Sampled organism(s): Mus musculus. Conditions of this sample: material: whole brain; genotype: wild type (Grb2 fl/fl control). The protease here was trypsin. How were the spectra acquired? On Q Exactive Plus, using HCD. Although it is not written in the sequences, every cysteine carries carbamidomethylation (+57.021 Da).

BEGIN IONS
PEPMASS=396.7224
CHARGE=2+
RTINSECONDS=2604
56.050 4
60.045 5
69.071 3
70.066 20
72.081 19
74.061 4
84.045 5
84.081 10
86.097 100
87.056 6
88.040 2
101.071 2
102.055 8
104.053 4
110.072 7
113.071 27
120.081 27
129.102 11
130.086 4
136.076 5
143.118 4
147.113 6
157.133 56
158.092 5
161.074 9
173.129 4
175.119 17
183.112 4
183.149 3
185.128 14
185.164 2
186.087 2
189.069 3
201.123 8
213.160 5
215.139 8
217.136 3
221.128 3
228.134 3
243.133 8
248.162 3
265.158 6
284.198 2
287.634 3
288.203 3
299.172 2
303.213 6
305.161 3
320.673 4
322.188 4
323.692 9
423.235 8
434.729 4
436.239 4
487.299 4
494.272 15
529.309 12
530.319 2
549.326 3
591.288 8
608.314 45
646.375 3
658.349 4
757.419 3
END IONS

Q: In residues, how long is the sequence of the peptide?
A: It contains 7 residues.

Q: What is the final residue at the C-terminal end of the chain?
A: Arginine, R.

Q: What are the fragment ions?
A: y1 175.119; y2 322.188; y3 423.235; y4 494.272; y5 608.314; b2 185.128; b3 299.172; y1-NH3 158.092; y2-NH3 305.161; y5-NH3 591.288; a2 157.133; int. NA 186.087; int. LN 228.134; immonium T 74.061; immonium L/I 86.097; immonium N 87.056; immonium F 120.081

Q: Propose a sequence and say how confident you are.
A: ALNATFR (confidence 0.99)

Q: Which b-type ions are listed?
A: b2 and b3.

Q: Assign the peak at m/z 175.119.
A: Peak m/z 175.119 -> y1: the last residue (R), charge 1+.

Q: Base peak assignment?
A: That's immonium L/I at m/z 86.097, in other words the immonium ion of leucine or isoleucine.

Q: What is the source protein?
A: Sorting nexin-4 (Snx4, Q91YJ2), residues 206 to 212; number of other genes with the same peptide: 1.